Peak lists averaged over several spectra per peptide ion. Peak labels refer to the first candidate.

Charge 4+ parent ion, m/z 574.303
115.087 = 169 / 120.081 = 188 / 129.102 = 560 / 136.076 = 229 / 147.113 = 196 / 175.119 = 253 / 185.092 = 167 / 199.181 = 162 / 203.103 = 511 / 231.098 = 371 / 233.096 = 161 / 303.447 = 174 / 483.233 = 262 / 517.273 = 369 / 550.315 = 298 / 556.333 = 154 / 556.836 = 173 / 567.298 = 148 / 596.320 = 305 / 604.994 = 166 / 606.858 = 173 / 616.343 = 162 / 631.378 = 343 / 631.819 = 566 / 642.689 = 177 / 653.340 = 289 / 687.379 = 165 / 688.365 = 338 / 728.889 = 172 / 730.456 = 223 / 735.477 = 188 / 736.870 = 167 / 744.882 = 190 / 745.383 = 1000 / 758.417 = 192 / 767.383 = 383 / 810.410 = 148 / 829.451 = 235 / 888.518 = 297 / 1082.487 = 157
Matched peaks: y1 (147.113), y5 (517.273), y6 (616.343), y7 (687.379), y8 (758.417), y9 (829.451), y12^2+ (550.315), y13^2+ (606.858), y15^2+ (728.889), b3 (483.233), b4 (596.320), b5 (653.340), b6 (767.383), b9 (1082.487), y1-H2O (129.102), Y immonium (136.076)
Best candidate: RYYLGNADEIAAKAAAVANQGK
Probability: 0.99
Runners-up: none found
Modified residues: none
Share of listed intensity explained: 39%
Backbone bonds with an ion: 13 of 21
Protein match: 2,3-bisphosphoglycerate-dependent phosphoglycerate mutase (gpmA, P62707)
Protein positions: 227-248
Species: Escherichia coli
Residues the ladder does not order: R1-Y3, D8-E9, A11-K13, A18-G21

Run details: Sample species: Escherichia coli. Fragmentation method: HCD.